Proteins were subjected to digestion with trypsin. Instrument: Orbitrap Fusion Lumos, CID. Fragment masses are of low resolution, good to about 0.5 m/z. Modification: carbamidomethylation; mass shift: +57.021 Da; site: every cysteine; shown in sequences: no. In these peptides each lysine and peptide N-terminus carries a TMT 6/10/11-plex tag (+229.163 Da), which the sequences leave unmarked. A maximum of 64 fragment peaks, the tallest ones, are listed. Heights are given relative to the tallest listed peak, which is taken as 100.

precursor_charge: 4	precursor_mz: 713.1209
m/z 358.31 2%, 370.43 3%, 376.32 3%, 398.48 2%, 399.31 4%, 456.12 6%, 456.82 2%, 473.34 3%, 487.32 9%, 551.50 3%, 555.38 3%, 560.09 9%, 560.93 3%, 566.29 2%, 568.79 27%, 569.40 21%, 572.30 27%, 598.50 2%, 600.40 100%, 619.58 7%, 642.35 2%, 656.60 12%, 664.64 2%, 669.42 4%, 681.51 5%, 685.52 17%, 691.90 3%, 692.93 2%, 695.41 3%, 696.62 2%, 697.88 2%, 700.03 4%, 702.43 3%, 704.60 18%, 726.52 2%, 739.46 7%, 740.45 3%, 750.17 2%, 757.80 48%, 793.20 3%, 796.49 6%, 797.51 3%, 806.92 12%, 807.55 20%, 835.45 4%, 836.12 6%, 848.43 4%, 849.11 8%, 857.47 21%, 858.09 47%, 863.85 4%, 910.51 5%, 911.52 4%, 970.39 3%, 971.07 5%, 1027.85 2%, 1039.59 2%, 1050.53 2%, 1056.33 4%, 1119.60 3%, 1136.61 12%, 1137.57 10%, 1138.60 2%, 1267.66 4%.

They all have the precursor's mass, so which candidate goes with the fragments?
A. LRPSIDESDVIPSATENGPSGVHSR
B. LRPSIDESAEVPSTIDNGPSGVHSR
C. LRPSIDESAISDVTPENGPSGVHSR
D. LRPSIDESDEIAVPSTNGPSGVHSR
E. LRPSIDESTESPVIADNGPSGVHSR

LRPSIDESAISDVTPENGPSGVHSR, listed as C. b and y ions matched to peaks: 18 for A, 20 for B, 26 for C, 17 for D and 16 for E.

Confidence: 99%
Peak identities:
y3	399.31
y5	555.38
y11(2+)	568.79
y6	642.35
b10(2+)	656.60
y20(3+)	685.52
y14(2+)	726.52
y7	739.46
y7 13C	740.45
b12(2+)	757.80
b13(2+)	806.92
b14(2+)	857.47
y9	910.51
y10	1039.59
y11	1136.61
y11 13C	1137.57